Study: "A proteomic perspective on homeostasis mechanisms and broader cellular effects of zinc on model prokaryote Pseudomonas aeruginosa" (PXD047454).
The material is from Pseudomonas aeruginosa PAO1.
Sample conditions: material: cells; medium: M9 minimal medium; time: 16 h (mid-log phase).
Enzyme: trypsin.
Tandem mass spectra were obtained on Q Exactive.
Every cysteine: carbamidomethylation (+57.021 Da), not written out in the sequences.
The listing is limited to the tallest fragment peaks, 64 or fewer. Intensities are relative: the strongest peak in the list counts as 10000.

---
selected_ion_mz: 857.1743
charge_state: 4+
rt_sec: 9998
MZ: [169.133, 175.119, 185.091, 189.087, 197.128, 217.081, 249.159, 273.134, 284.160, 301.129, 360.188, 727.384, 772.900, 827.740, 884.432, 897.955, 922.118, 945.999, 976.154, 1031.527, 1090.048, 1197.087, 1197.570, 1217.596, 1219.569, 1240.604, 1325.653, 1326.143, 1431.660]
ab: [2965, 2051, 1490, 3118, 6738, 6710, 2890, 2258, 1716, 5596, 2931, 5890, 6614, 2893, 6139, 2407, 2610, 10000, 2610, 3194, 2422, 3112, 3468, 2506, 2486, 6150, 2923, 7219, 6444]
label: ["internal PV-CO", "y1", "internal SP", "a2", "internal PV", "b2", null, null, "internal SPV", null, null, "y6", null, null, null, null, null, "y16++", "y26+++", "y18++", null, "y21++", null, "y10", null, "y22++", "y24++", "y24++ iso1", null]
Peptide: SESPVYLGLSSEDGNPHLGRLDFLDNQVNPR
Confidence: 0.90
Theoretical neutral mass: 3424.6648 Da
Mass error: +1.0 ppm
Explained intensity: 58%
Cleavages seen: 10 of 30
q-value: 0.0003
Protein match: Resistance-Nodulation-Cell Division (RND) multidrug efflux membrane fusion protein MexE (mexE, Q9I0Y9)
Position in protein: 237-267
Order taken from the database: S1-E2, S3-V5, Y6-L7, G8-L9, S11-D13, G14-N15, P16-L21, D22-D25, N26-P30